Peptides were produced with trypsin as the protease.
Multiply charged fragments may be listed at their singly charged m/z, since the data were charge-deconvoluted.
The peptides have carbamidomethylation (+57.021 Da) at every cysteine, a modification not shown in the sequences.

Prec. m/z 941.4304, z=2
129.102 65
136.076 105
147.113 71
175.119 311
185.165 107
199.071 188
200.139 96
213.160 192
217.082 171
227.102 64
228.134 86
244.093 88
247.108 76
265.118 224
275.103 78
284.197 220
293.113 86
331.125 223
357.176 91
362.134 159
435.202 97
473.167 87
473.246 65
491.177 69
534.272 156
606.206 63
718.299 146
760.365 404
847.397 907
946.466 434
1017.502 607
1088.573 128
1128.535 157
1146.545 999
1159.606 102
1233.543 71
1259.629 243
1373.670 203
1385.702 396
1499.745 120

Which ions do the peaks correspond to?
immonium Y (136.076) | y1 (175.119) | int. SE-H2O (199.071) | int. NI-CO (200.139) | int. SE (217.082) | int. PE (227.102) | int. NI (228.134) | int. EN (244.093) | a2 (265.118) | b2-H2O (275.103) | b2 (293.113) | int. SEN (331.125) | int. ENI (357.176) | b3-H2O (362.134) | y3 (435.202) | b4-H2O (491.177) | y4 (534.272) | b5-NH3 (606.206) | b6-H2O (718.299) | y6 (760.365) | y7 (847.397) | y8 (946.466) | y9 (1017.502) | y10-H2O (1128.535) | y10 (1146.545) | y11 (1259.629) | y12 (1373.670)

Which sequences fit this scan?
EYSENIEAVSPEVMER, 99%